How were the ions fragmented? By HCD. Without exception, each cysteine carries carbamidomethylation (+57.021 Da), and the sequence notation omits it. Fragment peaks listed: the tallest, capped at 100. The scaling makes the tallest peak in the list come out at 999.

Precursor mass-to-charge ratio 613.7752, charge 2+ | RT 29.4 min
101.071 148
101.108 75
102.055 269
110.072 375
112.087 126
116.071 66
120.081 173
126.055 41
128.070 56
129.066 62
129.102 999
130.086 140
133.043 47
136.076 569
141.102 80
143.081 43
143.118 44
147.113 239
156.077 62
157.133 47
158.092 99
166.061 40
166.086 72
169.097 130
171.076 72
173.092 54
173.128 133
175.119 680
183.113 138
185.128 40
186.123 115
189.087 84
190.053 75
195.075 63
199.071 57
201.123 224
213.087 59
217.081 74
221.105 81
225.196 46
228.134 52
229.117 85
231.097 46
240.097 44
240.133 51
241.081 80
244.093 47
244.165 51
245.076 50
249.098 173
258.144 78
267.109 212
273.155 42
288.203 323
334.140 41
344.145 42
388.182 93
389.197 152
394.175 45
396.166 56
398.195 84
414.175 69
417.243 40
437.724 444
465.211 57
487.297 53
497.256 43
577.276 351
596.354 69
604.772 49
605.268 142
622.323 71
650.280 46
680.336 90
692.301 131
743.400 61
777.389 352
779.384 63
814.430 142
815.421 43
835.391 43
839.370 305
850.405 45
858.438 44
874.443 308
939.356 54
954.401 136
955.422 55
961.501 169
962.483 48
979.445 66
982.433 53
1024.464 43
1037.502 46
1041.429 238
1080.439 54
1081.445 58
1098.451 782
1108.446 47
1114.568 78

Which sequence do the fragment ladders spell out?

A neutral mass of 1225.536 Da follows from the precursor at m/z 613.7752 with charge 2+.

The y ions, taken from the C-terminus, build up from water plus a proton (19.018):
y1 175.119: +156.101 = R
y2 288.203: +113.084 = L/I
y3 417.243: +129.040 = E
y4 577.276: +160.033 = C(+57.02)
y5 692.301: +115.025 = D
y6 839.370: +147.069 = F
y7 954.401: +115.031 = D
y8 1041.429: +87.028 = S
y9 1098.451: +57.022 = G
The gap from the last y ion to the whole peptide (MH+) is 128.09, which corresponds to K

b fragments, read from the N-terminus, starting with one proton (1.007):
b2 186.123: +185.116 = maybe G + K; order not shown
b3 273.155: +87.032 = S
b4 388.182: +115.027 = D
b6 650.280: +262.098 = maybe D + F, or M + M; order not shown
b8 939.356: +289.076 = maybe C(+57.02) + E; order not shown
Spacing between the final b ion and MH+ minus water: 269.18 = maybe L/I + R; order not shown

It matches KGSDFDCELR, which is 1225.540 Da by calculation. The ladders do not distinguish L from I.

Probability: 99%
Peak assignments:
101.108 a1
102.055 immonium E
112.087 immonium R-NH3
120.081 immonium F
133.043 immonium C(cam)
158.092 y1-NH3
169.097 b2-NH3
175.119 y1
186.123 b2
273.155 b3
288.203 y2
388.182 b4
417.243 y3
577.276 y4
604.772 precursor-H2O++
605.268 precursor-NH3++
650.280 b6
692.301 y5
839.370 y6
939.356 b8
954.401 y7
1041.429 y8
1080.439 y9-H2O
1081.445 y9-H2O M+1
1098.451 y9